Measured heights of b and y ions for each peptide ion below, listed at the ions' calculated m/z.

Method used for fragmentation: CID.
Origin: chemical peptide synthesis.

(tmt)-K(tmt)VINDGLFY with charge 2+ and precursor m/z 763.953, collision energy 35
329.150   4% y2
457.315   5% b4^2
514.829   100% b5^2
543.340   44% b6^2
587.428   4% b1
599.882   89% b7^2
673.416   43% b8^2
686.497   3% b2
799.581   5% b3
913.624   3% b4
1028.651   3% b5
1085.672   3% b6
1198.756   8% b7

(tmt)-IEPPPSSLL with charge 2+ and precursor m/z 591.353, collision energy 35
245.186   10% y2
472.297   100% b2
569.350   50% b3
710.408   100% y7
850.487   20% b6
937.519   80% b7

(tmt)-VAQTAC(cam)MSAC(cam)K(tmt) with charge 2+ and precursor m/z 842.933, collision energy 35
329.239   44% b1
376.276   44% y1
400.276   47% b2
493.227   2% y6^2
528.334   64% b3
536.306   48% y2
607.344   30% y3
629.382   50% b4
643.299   1% y9^2
678.817   5% y10^2
694.376   73% y4
700.419   40% b5
825.416   94% y5
860.450   34% b6
985.447   68% y6
991.490   34% b7
1056.484   71% y7
1078.522   32% b8
1149.559   20% b9
1157.531   76% y8
1285.590   35% y9
1309.590   19% b10
1356.627   100% y10

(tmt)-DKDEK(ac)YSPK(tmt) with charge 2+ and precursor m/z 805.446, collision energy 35
345.197   16% b1
359.184   5% b4^2
376.276   41% y1
444.237   3% b5^2
447.268   2% y5^2
473.292   100% b2
525.769   2% b6^2
560.361   31% y3
569.285   5% b7^2
588.319   48% b3
617.811   23% b8^2
633.351   6% y8^2
717.362   24% b4
723.424   31% y4
887.467   17% b5
893.529   20% y5
1022.572   61% y6
1050.531   30% b6
1137.599   48% y7
1234.615   14% b8
1265.694   2% y8

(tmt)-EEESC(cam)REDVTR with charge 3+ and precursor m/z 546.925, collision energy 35
175.119   7% y1
276.167   2% y2
359.213   4% b1
375.235   35% y3
388.206   3% y6^2
468.222   7% y7^2
488.255   19% b2
490.262   11% y4
510.735   9% b6^2
511.738   54% y8^2
575.256   5% b7^2
576.259   24% y9^2
617.298   26% b3
619.305   13% y5
632.769   100% b8^2
640.780   4% y10^2
682.304   17% b9^2
704.330   7% b4
732.827   26% b10^2
864.361   3% b5

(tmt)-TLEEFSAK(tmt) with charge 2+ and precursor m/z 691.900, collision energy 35
331.218   42% b1
376.276   38% y1
444.302   38% b2
447.313   33% y2
534.345   58% y3
573.345   100% b3
681.413   75% y4
702.387   67% b4
810.456   83% y5
849.456   46% b5
936.488   38% b6
939.498   67% y6
1007.525   25% b7
1052.583   75% y7

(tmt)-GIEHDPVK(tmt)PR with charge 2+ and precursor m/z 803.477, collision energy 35
287.192   2% b1
400.276   3% b2
413.279   2% y5^2
529.318   10% b3
629.430   1% y3
666.377   5% b4
667.895   4% b8^2
716.422   2% b9^2
781.404   96% b5
825.551   100% y5
940.578   4% y6
1077.637   7% y7
1206.679   2% y8
1334.783   2% b8

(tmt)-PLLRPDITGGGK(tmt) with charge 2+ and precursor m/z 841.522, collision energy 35
376.276   12% y1
433.297   5% y2
440.307   8% b2
461.290   2% b6^2
487.279   1% y8^2
490.319   5% y3
547.340   10% y4
553.391   12% b3
565.330   2% y9^2
596.866   3% b9^2
621.872   4% y10^2
625.377   2% b10^2
648.388   15% y5
653.888   2% b11^2
709.492   21% b4
761.472   92% y6
806.545   3% b5
876.499   2% y7
921.572   100% b6
973.552   41% y8
1034.656   6% b7
1129.653   4% y9
1135.704   3% b8
1192.725   4% b9
1242.737   4% y10
1249.747   3% b10
1306.768   7% b11
1355.821   1% y11

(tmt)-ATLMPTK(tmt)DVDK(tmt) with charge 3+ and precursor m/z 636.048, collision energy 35
301.207   11% b1
376.276   58% y1
402.255   10% b2
491.303   7% y2
515.339   19% b3
531.832   4% y5^2
582.355   2% y6^2
590.371   33% y3
601.373   15% b7^2
630.882   23% y7^2
646.380   20% b4
658.886   68% b8^2
696.402   21% y8^2
705.398   9% y4
708.420   9% b9^2
752.944   13% y9^2
765.934   100% b10^2
803.468   31% y10^2
844.480   3% b6
1260.756   5% y7

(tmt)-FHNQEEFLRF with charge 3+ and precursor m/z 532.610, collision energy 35
166.086   3% y1
257.652   13% b2^2
314.674   59% b3^2
322.187   18% y2
356.195   2% y5^2
377.239   15% b1
378.703   100% b4^2
420.716   14% y6^2
435.271   58% y3
443.224   56% b5^2
507.746   34% b6^2
514.298   88% b2
541.767   3% y8^2
581.280   14% b7^2
582.340   56% y4
610.296   2% y9^2
628.340   23% b3
637.822   3% b8^2
711.382   74% y5
715.873   9% b9^2
756.399   3% b4
840.425   61% y6
885.442   1% b5
968.484   12% y7
1082.526   2% y8

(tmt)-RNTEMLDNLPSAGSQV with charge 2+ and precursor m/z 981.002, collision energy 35
386.271   5% b1
461.235   2% y5
500.314   2% b2
601.362   2% b3
602.303   26% b8^2
645.320   51% y7
658.845   12% b9^2
707.372   5% b10^2
730.405   2% b4
750.888   9% b11^2
786.406   3% b12^2
814.917   19% b13^2
858.433   2% b14^2
861.445   7% b5
872.447   3% y9
922.462   1% b15^2
1316.683   100% b9
1360.641   6% y13
1413.736   1% b10
1500.768   6% b11
1575.732   1% y15
1628.826   4% b13

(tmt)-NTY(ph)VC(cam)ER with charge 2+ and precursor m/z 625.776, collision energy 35
175.119   6% y1
282.134   1% y4^2
304.162   13% y2
344.213   30% b1
403.649   7% y5^2
445.261   17% b2
454.173   3% y6^2
464.192   16% y3
563.261   39% y4
688.290   18% b3
787.359   54% b4
806.290   19% y5
907.338   49% y6
947.390   34% b5
1076.432   100% b6

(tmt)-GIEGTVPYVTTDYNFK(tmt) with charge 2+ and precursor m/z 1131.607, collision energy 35
376.276   6% y1
400.276   5% b2
523.344   8% y2
529.318   16% b3
586.340   11% b4
637.387   6% y3
687.387   42% b5
786.456   52% b6
800.450   41% y4
883.509   2% b7
915.477   8% y5
931.972   3% y14^2
1016.525   10% y6
1046.572   7% b8
1117.573   15% y7
1145.640   7% b9
1216.641   6% y8
1246.688   4% b10
1347.736   2% b11
1379.704   2% y9
1462.763   21% b12
1476.757   100% y10
1575.826   10% y11
1625.826   3% b13
1676.873   2% y12
1733.895   8% y13
1739.869   2% b14
1862.937   3% y14
1886.937   3% b15